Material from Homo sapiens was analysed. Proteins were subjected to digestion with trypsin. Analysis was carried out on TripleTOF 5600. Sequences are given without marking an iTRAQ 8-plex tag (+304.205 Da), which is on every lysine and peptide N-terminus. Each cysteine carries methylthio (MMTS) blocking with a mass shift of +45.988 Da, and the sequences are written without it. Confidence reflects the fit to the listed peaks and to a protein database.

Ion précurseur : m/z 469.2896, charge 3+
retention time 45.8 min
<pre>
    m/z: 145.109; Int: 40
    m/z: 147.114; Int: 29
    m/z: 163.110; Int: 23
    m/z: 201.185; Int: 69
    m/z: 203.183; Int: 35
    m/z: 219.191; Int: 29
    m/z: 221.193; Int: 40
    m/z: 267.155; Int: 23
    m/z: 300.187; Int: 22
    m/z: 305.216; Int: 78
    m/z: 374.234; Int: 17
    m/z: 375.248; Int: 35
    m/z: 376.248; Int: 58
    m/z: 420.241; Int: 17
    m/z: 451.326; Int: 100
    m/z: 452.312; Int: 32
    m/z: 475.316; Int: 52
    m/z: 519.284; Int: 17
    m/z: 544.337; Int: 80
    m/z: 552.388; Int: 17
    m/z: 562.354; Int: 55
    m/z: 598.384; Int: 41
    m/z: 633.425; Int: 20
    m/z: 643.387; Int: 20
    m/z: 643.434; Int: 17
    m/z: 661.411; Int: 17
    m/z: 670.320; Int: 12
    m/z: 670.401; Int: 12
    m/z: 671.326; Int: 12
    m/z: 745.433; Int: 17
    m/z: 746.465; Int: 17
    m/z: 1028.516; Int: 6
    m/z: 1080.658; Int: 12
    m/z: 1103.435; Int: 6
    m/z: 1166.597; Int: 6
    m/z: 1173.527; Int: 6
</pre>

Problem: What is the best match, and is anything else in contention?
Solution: AVSVFFK (confidence 99%)

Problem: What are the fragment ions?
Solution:
| m/z | ion |
|---|---|
| 451.326 | y1 |
| 598.384 | y2 |
| 376.248 | b1 |
| 475.316 | b2 |
| 562.354 | b3 |
| 661.411 | b4 |
| 544.337 | b3-H2O |
| 633.425 | a4 |

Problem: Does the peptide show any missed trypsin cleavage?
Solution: Zero.

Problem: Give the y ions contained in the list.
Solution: y1 and y2.

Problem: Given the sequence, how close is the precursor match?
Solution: The calculated m/z is 469.2936, so the error is -8.6 ppm.